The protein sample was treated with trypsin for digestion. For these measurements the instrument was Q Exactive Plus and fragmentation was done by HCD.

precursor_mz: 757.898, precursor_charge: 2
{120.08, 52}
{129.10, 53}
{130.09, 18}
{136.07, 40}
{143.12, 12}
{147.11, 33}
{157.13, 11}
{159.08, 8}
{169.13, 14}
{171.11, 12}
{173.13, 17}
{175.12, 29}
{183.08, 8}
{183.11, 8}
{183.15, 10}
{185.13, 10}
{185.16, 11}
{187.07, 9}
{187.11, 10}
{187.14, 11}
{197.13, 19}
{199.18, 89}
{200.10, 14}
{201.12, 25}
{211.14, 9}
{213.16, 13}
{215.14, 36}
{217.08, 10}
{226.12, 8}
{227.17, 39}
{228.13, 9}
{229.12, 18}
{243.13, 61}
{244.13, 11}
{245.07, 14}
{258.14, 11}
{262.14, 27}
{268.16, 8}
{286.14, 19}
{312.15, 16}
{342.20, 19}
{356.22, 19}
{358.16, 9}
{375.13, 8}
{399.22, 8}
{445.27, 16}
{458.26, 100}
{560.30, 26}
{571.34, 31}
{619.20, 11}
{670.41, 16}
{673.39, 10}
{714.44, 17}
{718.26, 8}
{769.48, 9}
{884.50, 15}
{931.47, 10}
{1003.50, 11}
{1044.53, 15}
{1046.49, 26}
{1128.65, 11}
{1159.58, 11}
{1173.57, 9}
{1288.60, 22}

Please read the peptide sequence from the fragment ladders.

The precursor ion at m/z 757.898 carries charge 2+, so its neutral mass is 1513.781 Da.

Reading the y ions from the C-terminus, with water plus a proton (19.018) as the start:
y1 147.11: +128.09 = K
y ion 445.27: +298.16 = an open gap
y ion 560.30: +115.03 = a gap consistent with D
y ion 673.39: +113.09 = L/I
y ion 931.47: +258.08 = a gap consistent with E + E
y ion 1046.49: +115.02 = D
y ion 1159.58: +113.09 = L/I
Taking the last y ion from MH+ leaves 355.21 = an open gap

b fragments, read from the N-terminus, starting with one proton (1.007):
b2 243.13: +242.12 = a gap that could be E + L/I, or K + N
b3 356.22: +113.09 = L/I

Putting the steps together: [gap 242.12]LLD[gap 258.08]L[gap 115.03][gap 298.16]K. This is not a full sequence. Mass does not tell L from I, so L stands for either.

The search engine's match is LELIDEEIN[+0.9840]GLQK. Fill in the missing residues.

- LE: calculated 242.127, observed 242.12
- EE: calculated 258.085, observed 258.08
- N[+0.9840]: calculated 115.027, observed 115.03
- GLQ: calculated 298.164, observed 298.16
Peptide mass: 1513.788 Da (calculated).

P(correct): 98%
Identified fragments:
147.11 y1 +K
445.27 y4 +GLQ
560.30 y5 +N[+0.9840]
673.39 y6 +I
931.47 y8 +EE
1046.49 y9 +D
1159.58 y10 +I
243.13 b2 +LE
356.22 b3 +L
129.10 y1-H2O
130.09 y1-NH3
258.14 y2-NH3
215.14 a2
286.14 int(IN[+0.9840]G)
342.20 int(LID)
358.16 int(IDE)